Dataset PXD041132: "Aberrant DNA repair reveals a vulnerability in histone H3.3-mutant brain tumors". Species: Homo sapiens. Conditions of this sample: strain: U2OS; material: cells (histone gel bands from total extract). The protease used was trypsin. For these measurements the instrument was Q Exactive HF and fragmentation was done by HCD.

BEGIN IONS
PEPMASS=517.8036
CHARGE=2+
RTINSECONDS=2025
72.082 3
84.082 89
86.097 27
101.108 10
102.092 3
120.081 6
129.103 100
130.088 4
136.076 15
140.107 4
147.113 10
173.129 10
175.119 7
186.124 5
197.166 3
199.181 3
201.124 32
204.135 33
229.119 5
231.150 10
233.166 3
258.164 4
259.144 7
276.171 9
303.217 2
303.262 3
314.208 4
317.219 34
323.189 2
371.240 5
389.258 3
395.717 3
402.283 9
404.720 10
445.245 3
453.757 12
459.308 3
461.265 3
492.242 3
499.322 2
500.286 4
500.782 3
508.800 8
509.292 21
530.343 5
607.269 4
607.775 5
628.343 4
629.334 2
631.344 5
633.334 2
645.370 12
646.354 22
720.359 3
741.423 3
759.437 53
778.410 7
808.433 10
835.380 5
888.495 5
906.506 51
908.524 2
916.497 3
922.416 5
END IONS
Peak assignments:
- y1-18, 129.103
- immonium K-17, 84.082
- y6, 759.437
- y7, 906.506
- immonium L/I, 86.097
- y5, 646.354
- prec-17^2, 509.292
- y7^2, 453.757
- y1, 147.113
- a1, 101.108
- y3, 402.283
- b2, 276.171
- prec-18^2, 508.800
- b2-17, 259.144
- immonium F, 120.081
- b7, 888.495
- b2-18, 258.164
- y1-17, 130.088
- y5-18, 628.343
- b4-18, 500.286
- y6-18, 741.423
- y7-17^2, 445.245
- immonium V, 72.082
- b3, 389.258
Suggested sequence: KFIEDRVK (prob. 99%)
PTMs: none | Chemical formula: C47H79N13O13 | Calculated mass: 1033.5920 Da | Error: +0.6 ppm | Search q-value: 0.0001 | Protein: T-complex protein 1 subunit zeta (CCT6A, P40227) | Location: 265-272 | Taxon: Homo sapiens | Observed mass: 1033.593 Da | Stretches of unproven order: E4-D5, R6-V7
Apparently also in the isolation window: LSDLDSETR/2 at m/z 518.25, with y1 175.119, b2 201.124, y4 492.242, y5 607.269, y6 720.359, y7 835.380, y8 922.416